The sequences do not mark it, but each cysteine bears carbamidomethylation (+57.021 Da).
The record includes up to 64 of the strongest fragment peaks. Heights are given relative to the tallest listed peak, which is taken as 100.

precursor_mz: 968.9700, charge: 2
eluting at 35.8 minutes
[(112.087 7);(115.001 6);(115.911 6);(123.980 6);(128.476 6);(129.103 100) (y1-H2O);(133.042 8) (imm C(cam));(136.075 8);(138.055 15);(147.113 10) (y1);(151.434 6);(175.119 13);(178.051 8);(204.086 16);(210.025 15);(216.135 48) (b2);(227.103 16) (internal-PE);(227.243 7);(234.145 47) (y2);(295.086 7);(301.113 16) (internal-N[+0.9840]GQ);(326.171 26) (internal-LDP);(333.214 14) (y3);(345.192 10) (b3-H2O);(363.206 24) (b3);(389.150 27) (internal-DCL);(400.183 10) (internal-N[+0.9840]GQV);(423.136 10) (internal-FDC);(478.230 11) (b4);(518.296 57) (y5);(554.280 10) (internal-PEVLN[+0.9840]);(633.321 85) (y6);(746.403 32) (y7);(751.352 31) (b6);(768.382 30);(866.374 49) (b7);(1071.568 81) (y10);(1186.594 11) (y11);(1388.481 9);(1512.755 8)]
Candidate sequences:
* SKFDCLDPEVLN[+0.9840]GQVSK, almost certain
Formula: C83H133N21O30S | Share of listed intensity explained: 81% | Backbone bonds with an ion: 11 of 16 | Taxon: Homo sapiens | Order not fixed by the main ion series: S1-K2, C5-L6, P8-V10, G13-Q14

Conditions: The biological source of the sample is Homo sapiens. Recorded for this sample: material: ejaculated spermatozoa. Peptides were generated by digestion with trypsin. These are HCD spectra.